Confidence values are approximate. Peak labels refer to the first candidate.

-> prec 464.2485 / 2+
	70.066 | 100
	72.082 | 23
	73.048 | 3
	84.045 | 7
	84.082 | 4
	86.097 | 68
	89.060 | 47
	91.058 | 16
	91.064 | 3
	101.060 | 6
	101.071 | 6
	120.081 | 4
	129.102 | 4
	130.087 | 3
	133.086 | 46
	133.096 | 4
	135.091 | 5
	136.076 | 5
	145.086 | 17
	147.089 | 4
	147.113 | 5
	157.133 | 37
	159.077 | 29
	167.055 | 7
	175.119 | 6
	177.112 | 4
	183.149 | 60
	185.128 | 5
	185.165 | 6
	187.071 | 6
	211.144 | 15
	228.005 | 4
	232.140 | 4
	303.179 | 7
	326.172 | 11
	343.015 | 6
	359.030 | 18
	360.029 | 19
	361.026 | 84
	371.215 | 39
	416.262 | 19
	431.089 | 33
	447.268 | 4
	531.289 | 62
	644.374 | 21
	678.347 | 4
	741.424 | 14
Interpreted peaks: 70.066 -> immonium P; 86.097 -> immonium L/I; 531.289 -> y5; 183.149 -> internal-PI-CO; 371.215 -> y7++; 157.133 -> internal-LA-CO; 159.077 -> a2; 644.374 -> y6; 416.262 -> y4; 211.144 -> internal-PI; 741.424 -> y7; 326.172 -> internal-PID; 303.179 -> y3; 187.071 -> b2; 175.119 -> y1; 185.128 -> internal-LA; 678.347 -> b7-H2O; 232.140 -> y2
Top candidate: DAPIDLAGR, probability 0.99
Modified residues: none
Share of listed intensity explained: 56%
Cleavages seen: 7 of 8
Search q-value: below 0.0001
Protein match: protein O-GlcNAc transferase (CCNA_01164, A0A0H3C799)
Stretches of unproven order: D1-A2

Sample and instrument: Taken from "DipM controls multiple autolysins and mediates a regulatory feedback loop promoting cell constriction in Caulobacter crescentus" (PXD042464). Sample organism: Caulobacter vibrioides. Recorded for this sample: strain: NA1000 derivative; material: cells; extract: anti-FLAG co-immunoprecipitation after formaldehyde crosslinking. The proteins were cleaved with trypsin. The peptide ions were fragmented by HCD; the mass spectrometer was Q Exactive Plus.